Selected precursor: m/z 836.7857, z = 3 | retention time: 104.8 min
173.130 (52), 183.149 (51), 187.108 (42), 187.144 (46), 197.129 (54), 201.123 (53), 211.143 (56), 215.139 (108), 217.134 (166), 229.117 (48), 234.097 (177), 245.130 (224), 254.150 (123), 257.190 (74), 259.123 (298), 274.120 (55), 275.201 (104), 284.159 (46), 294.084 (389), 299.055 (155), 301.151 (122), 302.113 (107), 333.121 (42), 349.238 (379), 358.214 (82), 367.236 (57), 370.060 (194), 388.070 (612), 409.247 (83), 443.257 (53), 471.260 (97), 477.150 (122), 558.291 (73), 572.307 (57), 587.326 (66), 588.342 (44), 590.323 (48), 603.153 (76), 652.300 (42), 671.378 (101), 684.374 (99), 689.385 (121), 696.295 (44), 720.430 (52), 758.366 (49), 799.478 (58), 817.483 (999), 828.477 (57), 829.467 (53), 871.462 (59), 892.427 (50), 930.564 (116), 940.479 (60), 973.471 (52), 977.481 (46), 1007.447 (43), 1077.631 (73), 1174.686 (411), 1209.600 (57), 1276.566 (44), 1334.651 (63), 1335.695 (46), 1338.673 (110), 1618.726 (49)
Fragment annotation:
* 187.14 = a2+
* 197.13 = b2-H2O+
* 215.14 = b2+
* 333.12 = SMN internal
* 358.21 = LPF internal
* 409.25 = y7++
* 443.26 = b4+
* 471.26 = LPPY internal
* 558.29 = PPYLS internal
* 572.31 = b5-H2O+
* 590.32 = b5+
* 671.38 = b6-H2O+
* 689.39 = b6+
* 720.43 = y6+
* 799.48 = y7-H2O+
* 817.48 = y7+
* 871.46 = b8-H2O+
* 930.56 = y8+
* 1077.63 = y9+
* 1174.69 = y10+
* 1334.65 = b12+
Top hit: LTIDFVAESMNLPFLPPYLSLK
Estimated confidence: fairly high
Lower-ranked matches: none
Monoisotopic mass: 2507.3386 Da | Bonds covered: 9 of 21 | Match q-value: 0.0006 | Observed mass: 2507.335 Da

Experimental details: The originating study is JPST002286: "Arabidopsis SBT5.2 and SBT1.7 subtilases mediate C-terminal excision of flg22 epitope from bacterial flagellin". Sample details: organism: Arabidopsis thaliana; strain: Columbia; material: leaf apoplastic fluid; genotype: wild type; extract: Lys-C/trypsin digest. Peptides were generated by digestion with trypsin. Spectra were recorded on Q Exactive using HCD fragmentation.